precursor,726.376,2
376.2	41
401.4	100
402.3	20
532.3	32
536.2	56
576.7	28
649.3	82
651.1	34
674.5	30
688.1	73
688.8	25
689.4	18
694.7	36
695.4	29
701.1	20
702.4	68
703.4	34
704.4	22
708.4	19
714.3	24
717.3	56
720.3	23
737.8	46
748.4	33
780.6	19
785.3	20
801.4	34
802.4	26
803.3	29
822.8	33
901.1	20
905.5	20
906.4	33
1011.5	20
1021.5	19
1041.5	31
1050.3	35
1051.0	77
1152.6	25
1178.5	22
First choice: WLMDGTVLC(cam)K(tmt)
Match confidence: high, 90%
Modified residues: carbamidomethylation on C9 and a TMT 6/10/11-plex tag on K10; Formula: C62[13C]4H107N14[15N]O17S2; Calculated mass: 1450.7515 Da; Explained intensity: 30%; Protein match: Transgelin-3 (TAGLN3, Q9UI15); Position in protein: 55-64; Organism: Homo sapiens; Neutral mass: 1450.737 Da
Fragment matches: 649.3: y3, 717.3: parent-18^2, 536.2: y2, 376.2: y1, 748.4: y4, 906.4: y6, 803.3: b7, 576.7: y8^2, 1152.6: y8, 785.3: b7-18, 1021.5: y7

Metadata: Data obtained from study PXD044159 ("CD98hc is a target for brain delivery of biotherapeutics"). The sample is from Homo sapiens. Proteolysis was carried out with trypsin. MS/MS on Orbitrap Fusion, fragmentation by CID. Fragment masses are of low resolution, good to about 0.5 m/z.